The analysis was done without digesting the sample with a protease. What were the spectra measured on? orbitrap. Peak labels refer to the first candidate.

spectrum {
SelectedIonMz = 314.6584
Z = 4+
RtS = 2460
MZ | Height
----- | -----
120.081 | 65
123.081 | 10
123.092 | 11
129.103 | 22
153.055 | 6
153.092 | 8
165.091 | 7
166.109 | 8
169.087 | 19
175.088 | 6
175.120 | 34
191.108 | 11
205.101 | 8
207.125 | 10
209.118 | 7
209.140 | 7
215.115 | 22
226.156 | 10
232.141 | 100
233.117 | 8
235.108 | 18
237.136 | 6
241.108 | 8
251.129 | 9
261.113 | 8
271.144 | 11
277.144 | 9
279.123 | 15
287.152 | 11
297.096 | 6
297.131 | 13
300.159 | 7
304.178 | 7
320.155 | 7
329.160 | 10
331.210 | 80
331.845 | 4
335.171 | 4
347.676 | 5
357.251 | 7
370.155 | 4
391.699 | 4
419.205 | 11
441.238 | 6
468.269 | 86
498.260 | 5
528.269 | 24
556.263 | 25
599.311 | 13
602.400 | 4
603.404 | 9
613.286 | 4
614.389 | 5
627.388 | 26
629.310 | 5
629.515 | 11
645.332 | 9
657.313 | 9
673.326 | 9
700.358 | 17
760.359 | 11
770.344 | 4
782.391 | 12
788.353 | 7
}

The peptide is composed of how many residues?
Its length is 10 residues.

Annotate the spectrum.
120.081 -> imm. F; 166.109 -> y3++; 175.120 -> y1; 209.140 -> int(HV-CO); 215.115 -> y2-NH3; 232.141 -> y2; 235.108 -> a2; 237.136 -> int(HV); 300.159 -> y5++; 304.178 -> int(FR); 320.155 -> b5-H2O++; 329.160 -> b5++; 331.210 -> y3; 331.845 -> y8+++; 370.155 -> int(HTM); 419.205 -> b3; 441.238 -> int(FRH); 468.269 -> y4; 528.269 -> a4; 556.263 -> b4; 599.311 -> y5; 657.313 -> b5; 700.358 -> y6; 760.359 -> a6; 770.344 -> b6-H2O; 788.353 -> b6

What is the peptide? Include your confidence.
#1 DFRHTMHVGR | very strong

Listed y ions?
y1, y2, y3, y4, y5, y6 and y8.

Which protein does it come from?
Cdc42 effector protein 4 (CDC42EP4, Q9H3Q1), residues 33 to 42 (other genes whose proteins hold it: 1).

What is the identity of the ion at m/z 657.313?
What appears at m/z 657.313 is b5, namely the first 5 residues (DFRHT), charge 1+.

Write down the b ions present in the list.
b3, b4, b5 and b6.